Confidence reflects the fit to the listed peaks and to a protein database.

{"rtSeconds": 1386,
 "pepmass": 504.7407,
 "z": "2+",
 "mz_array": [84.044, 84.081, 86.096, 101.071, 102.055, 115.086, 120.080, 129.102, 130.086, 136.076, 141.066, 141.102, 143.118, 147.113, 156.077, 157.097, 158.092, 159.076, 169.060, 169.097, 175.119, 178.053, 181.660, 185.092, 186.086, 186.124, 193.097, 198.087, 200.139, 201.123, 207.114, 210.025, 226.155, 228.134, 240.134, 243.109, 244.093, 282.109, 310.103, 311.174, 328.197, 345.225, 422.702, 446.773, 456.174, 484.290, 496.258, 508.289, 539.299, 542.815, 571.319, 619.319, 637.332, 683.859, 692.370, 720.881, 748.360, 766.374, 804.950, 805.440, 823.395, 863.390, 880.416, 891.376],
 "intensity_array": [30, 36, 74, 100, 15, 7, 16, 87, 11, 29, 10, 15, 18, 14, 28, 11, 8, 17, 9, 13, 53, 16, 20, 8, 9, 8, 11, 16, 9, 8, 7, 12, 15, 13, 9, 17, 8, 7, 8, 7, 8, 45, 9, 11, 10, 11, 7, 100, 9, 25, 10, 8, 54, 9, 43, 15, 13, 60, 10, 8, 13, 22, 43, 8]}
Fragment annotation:
  175.119 y1 +R
  345.225 y3 +GL
  508.289 y4 +Y
  637.332 y5 +E
  766.374 y6 +E
  880.416 y7 +N
  243.109 b2 +(cam)-AN
  158.092 y1-NH3
  328.197 y3-NH3
  619.319 y5-H2O
  748.360 y6-H2O
  863.390 y7-NH3
  101.071 a1
  244.093 int NE
  84.044 imm. E-H2O
  86.096 imm. L/I
  102.055 imm. E
  136.076 imm. Y
ID: (cam)-ANEEYGLR
Conf.: 90%
Theoretical neutral mass: 1007.4672 Da
Error: -0.4 ppm
Explained intensity: 51%
Bonds covered: 6 of 7
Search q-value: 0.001
Source protein: Tight junction protein 2 (Tjp2, Q9Z0U1)
Position in protein: 295-302
Organism: Mus musculus
Neutral mass: 1007.467 Da

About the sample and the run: The biological source of the sample is Mus musculus. The sample: material: keratinocytes; genotype: Cre-inducible TurboID-MAP3K1 transgenic. The proteins had been digested by trypsin. Instrument: Orbitrap Eclipse; fragmentation: HCD.